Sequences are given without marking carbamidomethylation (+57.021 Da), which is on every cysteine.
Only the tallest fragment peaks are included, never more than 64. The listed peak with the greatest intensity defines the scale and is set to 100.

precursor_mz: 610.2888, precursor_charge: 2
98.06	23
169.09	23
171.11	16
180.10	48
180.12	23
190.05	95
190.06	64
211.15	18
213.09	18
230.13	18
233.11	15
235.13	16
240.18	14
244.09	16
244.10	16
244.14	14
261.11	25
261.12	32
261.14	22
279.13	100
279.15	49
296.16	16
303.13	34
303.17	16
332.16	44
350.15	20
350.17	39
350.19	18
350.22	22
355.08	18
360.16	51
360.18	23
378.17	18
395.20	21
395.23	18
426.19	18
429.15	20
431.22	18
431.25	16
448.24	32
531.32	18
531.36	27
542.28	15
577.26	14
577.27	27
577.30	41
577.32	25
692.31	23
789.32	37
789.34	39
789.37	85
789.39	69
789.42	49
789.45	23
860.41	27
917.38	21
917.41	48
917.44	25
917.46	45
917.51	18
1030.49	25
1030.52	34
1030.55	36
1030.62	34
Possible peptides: {"[+42.0106]-M[+15.9949]LGAPDESSVR": "99%"}
Theoretical neutral mass: 1218.5551 Da
Precursor error: +6.5 ppm
Bonds covered: 7 of 10
Neutral mass: 1218.563 Da
Residues whose order the peaks leave open: S8-R11
Peak annotations:
m/z 190.05: b_1
m/z 296.16: b_3-CH4SO
m/z 303.13: b_2
m/z 332.16: a_3
m/z 360.16: b_3
m/z 395.20: y_7^2+
m/z 431.22: y_4-NH3
m/z 448.24: y_4
m/z 577.30: y_5
m/z 692.31: y_6
m/z 789.37: y_7
m/z 860.41: y_8
m/z 917.44: y_9
m/z 1030.52: y_10

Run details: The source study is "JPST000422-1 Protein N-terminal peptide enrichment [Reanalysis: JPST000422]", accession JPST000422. Sample conditions: run type: fraction series; organism: Homo sapiens; strain: HEK293T; material: cells; extract: TrypN digest, SCX salt gradient fractionation; fraction: SCX fraction 5. Enzymatic digestion was performed using trypsin. MS instrument: Orbitrap Fusion Lumos.